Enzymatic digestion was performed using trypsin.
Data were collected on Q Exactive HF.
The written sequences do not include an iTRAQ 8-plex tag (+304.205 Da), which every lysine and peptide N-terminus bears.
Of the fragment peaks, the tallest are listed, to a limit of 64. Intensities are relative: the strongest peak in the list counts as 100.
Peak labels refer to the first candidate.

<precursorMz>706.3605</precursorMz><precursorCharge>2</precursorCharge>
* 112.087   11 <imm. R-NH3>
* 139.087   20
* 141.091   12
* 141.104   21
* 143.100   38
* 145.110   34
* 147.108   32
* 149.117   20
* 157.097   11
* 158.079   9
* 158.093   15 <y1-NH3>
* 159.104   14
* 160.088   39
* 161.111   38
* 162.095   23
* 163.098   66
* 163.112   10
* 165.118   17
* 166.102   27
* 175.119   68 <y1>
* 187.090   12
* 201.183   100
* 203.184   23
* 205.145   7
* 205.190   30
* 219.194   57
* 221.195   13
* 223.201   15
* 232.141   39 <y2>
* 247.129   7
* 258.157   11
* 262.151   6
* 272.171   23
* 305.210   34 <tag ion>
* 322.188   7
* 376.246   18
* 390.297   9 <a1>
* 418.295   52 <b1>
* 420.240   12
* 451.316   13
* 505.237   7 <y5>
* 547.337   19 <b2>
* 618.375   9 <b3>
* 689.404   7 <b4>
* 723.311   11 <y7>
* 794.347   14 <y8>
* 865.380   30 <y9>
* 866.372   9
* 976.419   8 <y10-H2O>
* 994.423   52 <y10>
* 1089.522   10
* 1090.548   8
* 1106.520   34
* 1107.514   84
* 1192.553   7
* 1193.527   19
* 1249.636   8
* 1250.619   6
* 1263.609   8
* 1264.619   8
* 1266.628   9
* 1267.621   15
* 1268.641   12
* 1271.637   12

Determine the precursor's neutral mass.
The expression (m/z − 1.00728) × 2 evaluates to 1410.706 Da.

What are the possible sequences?
IEAASMSGEGR
Match confidence: confident

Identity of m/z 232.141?
That peak, m/z 232.141, is y2: the last 2 residues (GR), charge 1+.